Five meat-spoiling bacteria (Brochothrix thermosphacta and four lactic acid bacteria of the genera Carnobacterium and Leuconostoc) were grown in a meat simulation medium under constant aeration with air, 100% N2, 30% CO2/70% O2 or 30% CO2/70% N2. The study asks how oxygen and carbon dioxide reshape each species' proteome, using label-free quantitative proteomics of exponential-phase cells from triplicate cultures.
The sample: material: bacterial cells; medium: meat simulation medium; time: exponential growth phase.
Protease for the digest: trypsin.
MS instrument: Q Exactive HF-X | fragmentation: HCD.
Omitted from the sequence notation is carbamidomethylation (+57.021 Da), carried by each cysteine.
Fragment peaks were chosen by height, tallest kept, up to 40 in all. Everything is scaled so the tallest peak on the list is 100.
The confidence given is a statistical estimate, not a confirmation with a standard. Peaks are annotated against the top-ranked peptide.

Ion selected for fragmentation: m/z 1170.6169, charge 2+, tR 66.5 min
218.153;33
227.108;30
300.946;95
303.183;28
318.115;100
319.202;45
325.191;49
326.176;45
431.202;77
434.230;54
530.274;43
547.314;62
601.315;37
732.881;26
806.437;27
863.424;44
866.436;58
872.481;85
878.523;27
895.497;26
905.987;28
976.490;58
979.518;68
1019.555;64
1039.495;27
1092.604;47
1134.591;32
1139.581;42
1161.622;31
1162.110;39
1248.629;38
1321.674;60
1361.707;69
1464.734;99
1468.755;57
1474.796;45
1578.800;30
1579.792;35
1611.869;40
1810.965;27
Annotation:
y2 +AK 218.153
y3 +T 319.202
y4 +D 434.230
y5 +L 547.314
y8 +PEV 872.481
y9 +F 1019.555
y10 +D 1134.591
y11 +N 1248.629
y12 +L 1361.707
y13 +L 1474.796
y14 +H 1611.869
y14^2 806.437
y16 +AQ 1810.965
y16^2 905.987
b3 +DMA 318.115
b4 +I 431.202
b5 +V 530.274
b6 +A 601.315
b8 +QH 866.436
b9 +L 979.518
b10 +L 1092.604
b12 +ND 1321.674
b13 +F 1468.755
precursor-H2O^2 1161.622
precursor-NH3^2 1162.110
internal-PE 227.108
internal-PEV 326.176
Peptide: DMAIVAQHLLNDFPEVLDTAK
Estimated confidence: 99%
Other contenders: n/a
PTMs: none | Formula: C104H166N26O33S | Mass error: +15.4 ppm | Share of listed intensity explained: 70% | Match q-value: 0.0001 | Protein match: serine-type D-Ala-D-Ala carboxypeptidase (RAK27_15080, A0AAW9K5Y1) | Protein positions: 200-220 | Species: Carnobacterium maltaromaticum | Measured neutral mass: 2339.219 Da
Probable second peptide in the scan: GPAVVTAADITYDSDVEILNPDLYICTVAEGAR, charge 3, m/z 1170.26; its peaks: y3 303.183, b4 325.191, b10 895.497, y13 1464.734